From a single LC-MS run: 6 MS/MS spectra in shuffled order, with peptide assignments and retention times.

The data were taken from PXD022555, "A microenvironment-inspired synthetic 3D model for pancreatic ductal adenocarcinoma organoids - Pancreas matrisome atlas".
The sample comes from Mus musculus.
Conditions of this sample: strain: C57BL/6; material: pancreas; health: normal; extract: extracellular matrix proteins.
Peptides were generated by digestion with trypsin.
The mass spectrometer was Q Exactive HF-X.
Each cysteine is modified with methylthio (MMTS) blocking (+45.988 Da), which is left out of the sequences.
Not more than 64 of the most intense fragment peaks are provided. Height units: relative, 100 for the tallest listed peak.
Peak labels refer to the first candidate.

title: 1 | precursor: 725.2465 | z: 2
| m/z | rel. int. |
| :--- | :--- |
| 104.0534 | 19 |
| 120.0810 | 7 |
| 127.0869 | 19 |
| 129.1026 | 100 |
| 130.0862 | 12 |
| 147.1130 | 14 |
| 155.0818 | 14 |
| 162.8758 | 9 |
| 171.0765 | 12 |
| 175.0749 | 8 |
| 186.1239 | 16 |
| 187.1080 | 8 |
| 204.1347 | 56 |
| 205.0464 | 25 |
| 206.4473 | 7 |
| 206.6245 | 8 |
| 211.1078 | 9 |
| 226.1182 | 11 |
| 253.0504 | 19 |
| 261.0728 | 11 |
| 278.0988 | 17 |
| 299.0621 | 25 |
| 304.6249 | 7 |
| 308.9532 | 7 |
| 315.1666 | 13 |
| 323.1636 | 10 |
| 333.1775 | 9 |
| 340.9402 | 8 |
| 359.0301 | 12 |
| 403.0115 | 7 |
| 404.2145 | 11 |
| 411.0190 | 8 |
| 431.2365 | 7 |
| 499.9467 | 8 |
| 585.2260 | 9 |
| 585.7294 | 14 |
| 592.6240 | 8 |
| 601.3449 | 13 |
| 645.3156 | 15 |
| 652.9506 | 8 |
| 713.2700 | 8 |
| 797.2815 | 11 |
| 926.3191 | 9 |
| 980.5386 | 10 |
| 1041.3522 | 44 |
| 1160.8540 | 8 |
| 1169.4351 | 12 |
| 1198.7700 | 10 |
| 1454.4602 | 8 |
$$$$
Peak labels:
- imm. M, 104.05
- y1-H2O, 129.10
- y1-NH3, 130.09
- y1, 147.11
- y2-H2O, 186.12
- y2-NH3, 187.11
- y2, 204.13
- a2, 253.05
- y3-H2O, 315.17
- y3, 333.18
- y4, 404.21
- y10 2+, 585.23
- y7, 797.28
- y8, 926.32
- y9, 1041.35
Rank 1: MCKDEDECAEGK (99%)
Elution time: 33.2 minutes

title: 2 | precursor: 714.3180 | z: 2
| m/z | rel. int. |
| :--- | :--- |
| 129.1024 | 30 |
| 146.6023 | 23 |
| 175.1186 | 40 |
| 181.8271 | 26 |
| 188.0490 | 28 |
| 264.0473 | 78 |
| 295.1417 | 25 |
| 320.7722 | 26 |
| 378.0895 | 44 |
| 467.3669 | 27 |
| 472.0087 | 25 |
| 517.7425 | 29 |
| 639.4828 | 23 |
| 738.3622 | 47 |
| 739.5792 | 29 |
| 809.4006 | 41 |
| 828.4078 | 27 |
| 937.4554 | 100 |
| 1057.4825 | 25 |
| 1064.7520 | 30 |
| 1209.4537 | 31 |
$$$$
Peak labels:
- y1, 175.12
- b2, 264.05
- b3, 378.09
- y6, 738.36
- y7, 809.40
- y8, 937.46
Rank 1: NCNIQAPAMYTR (99%)
Elution time: 41.2 minutes

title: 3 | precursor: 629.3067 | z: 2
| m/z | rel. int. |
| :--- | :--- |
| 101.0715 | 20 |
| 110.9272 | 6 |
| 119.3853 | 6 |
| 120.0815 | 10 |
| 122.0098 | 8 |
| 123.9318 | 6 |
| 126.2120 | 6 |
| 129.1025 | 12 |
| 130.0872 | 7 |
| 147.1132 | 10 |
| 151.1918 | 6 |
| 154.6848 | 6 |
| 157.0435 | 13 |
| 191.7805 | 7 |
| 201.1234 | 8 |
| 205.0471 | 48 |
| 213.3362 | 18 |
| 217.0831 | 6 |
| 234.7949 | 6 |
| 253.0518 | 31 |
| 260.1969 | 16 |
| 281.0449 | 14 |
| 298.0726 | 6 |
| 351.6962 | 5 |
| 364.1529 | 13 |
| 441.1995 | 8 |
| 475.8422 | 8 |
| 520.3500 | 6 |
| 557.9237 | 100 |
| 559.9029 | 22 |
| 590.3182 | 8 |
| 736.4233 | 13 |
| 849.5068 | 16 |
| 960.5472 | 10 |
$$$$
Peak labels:
- imm. Q, 101.07
- imm. F, 120.08
- a1, 122.01
- y1-H2O, 129.10
- y1-NH3, 130.09
- y1, 147.11
- a2, 253.05
- y2, 260.20
- b2, 281.04
- internal TDF, 364.15
- y4, 520.35
- y6, 736.42
- y7, 849.51
- y8-NH3, 960.55
Rank 1: CMQLTDFILK (99%)
Elution time: 53.6 minutes

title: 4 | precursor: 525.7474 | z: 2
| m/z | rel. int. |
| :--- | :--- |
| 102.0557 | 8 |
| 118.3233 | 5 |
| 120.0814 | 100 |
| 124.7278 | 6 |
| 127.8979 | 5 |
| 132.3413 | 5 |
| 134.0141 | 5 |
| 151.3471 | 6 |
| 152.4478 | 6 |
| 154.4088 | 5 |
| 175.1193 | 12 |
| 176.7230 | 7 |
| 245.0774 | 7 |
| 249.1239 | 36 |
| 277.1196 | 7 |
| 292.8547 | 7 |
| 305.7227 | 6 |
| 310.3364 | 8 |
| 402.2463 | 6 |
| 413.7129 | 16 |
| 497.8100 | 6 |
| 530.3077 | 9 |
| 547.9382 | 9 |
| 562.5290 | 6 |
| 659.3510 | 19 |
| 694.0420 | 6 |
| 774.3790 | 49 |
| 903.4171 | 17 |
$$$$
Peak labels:
- imm. E, 102.06
- imm. F, 120.08
- y1, 175.12
- internal ED, 245.08
- a2, 249.12
- b2, 277.12
- y4, 402.25
- y6, 659.35
- y7, 774.38
- y8, 903.42
Rank 1: FEDQELGGR (99%)
Elution time: 30.1 minutes

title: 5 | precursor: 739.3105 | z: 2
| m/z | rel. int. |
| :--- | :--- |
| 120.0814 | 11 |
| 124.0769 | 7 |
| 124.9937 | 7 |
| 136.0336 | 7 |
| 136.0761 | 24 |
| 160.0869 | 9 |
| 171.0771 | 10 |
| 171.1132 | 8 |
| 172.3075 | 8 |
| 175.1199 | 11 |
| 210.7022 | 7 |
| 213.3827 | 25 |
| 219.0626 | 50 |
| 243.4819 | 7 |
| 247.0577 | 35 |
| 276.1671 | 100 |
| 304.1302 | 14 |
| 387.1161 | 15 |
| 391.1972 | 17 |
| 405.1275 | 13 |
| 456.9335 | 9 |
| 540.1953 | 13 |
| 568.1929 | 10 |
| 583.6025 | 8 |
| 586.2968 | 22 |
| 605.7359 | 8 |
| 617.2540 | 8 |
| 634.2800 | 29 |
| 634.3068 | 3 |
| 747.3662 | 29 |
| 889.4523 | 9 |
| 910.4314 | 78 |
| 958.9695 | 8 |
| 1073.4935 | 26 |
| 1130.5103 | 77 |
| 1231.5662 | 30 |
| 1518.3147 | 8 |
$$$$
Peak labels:
- imm. Y, 136.08
- y1, 175.12
- a2, 219.06
- b2, 247.06
- y2, 276.17
- b4-H2O, 387.12
- y3, 391.20
- b4, 405.13
- a5, 540.20
- b5, 568.19
- y5-NH3, 617.25
- y5, 634.28
- y6, 747.37
- y7, 910.43
- y8, 1073.49
- y9, 1130.51
- y10, 1231.57
Rank 1: CPTGYYLNEDTR (99%)
Elution time: 39.5 minutes

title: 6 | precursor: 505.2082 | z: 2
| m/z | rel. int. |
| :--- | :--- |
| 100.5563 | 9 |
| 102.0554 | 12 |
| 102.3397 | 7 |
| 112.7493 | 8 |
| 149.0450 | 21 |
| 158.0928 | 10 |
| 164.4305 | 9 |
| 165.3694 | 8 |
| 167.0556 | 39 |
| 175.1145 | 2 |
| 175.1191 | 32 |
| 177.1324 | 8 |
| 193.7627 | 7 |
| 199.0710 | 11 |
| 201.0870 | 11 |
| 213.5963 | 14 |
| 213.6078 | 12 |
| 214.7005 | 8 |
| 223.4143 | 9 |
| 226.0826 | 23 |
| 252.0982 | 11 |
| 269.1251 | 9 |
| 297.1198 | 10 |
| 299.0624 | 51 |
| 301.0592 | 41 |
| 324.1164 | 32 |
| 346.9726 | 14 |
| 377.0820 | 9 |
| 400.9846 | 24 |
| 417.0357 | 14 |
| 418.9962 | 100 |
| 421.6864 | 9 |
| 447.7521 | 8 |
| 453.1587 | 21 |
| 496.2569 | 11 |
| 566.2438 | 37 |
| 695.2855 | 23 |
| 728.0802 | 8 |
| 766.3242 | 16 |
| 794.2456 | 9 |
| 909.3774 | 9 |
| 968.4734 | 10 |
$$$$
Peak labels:
- a1, 102.06
- y1-NH3, 158.09
- y1, 175.12
- b2-H2O, 226.08
- b3-H2O, 297.12
- y2, 324.12
- y3, 453.16
- y4, 566.24
- y5, 695.29
- y6, 766.32
Rank 1: ENAELECR (99%)
Elution time: 33.5 minutes